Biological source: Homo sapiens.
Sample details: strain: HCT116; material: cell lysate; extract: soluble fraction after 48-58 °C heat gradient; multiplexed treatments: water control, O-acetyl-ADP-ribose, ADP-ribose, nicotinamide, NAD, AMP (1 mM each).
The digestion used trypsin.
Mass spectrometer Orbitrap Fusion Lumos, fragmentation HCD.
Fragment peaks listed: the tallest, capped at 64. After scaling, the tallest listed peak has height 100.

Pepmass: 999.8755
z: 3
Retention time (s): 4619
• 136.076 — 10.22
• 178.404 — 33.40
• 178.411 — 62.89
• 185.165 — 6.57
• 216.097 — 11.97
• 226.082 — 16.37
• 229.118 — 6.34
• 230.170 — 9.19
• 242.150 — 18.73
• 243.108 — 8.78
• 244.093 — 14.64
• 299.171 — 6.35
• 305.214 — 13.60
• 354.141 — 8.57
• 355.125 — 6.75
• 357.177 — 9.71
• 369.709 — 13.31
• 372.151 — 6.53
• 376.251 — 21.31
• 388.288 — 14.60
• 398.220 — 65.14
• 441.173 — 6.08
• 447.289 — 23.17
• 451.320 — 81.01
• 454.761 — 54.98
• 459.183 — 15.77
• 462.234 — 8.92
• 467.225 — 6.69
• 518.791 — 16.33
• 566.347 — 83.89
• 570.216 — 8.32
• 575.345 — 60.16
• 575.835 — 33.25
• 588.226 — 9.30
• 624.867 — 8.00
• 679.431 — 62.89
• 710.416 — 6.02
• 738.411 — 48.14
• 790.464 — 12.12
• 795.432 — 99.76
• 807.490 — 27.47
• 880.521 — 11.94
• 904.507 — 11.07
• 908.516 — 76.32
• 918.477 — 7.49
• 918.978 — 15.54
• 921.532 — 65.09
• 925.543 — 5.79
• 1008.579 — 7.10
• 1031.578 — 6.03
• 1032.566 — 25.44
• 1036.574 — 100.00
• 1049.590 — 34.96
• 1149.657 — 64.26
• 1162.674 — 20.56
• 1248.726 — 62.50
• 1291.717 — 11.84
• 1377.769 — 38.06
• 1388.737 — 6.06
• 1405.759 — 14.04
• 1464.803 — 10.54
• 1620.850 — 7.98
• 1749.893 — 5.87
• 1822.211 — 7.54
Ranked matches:
1. [TMTpro]-AAQYGLQLVESQNELQNQLDK[TMTpro]: 99%
Mods: a TMTpro tag on the N-terminus and a TMTpro tag on K21
Elemental formula: C118[13C]14H215N31[15N]4O43
Monoisotopic mass: 2996.6064 Da
Protein match: Protein Spindly (SPDL1, Q96EA4)
Observed mass: 2996.605 Da
Matched peaks: immonium Y = 136.076, SQ internal = 216.097, NE-H2O internal = 226.082, VE internal = 229.118, LQ internal = 242.150, QN internal = 243.108, NE internal = 244.093, GLQ internal = 299.171, whole tag = 305.214, QNE-H2O internal = 354.141, NEL internal = 357.177, QNE internal = 372.151, b_1+ = 376.251, b_2+ = 447.289, y_1+ = 451.320, ESQN internal = 459.183, QYGL internal = 462.234, y_2+ = 566.347, b_3+ = 575.345, y_3+ = 679.431, a_4+ = 710.416, b_4+ = 738.411, y_4-NH3+ = 790.464, b_5+ = 795.432, y_4+ = 807.490, a_6+ = 880.521, y_5-NH3+ = 904.507, b_6+ = 908.516, y_5+ = 921.532, a_7+ = 1008.579, y_6-H2O+ = 1031.578, y_6-NH3+ = 1032.566, b_7+ = 1036.574, y_6+ = 1049.590, b_8+ = 1149.657, y_7+ = 1162.674, b_9+ = 1248.726, y_8+ = 1291.717, b_10+ = 1377.769, y_9-NH3+ = 1388.737, y_9+ = 1405.759, b_11+ = 1464.803, y_11+ = 1620.850, y_12+ = 1749.893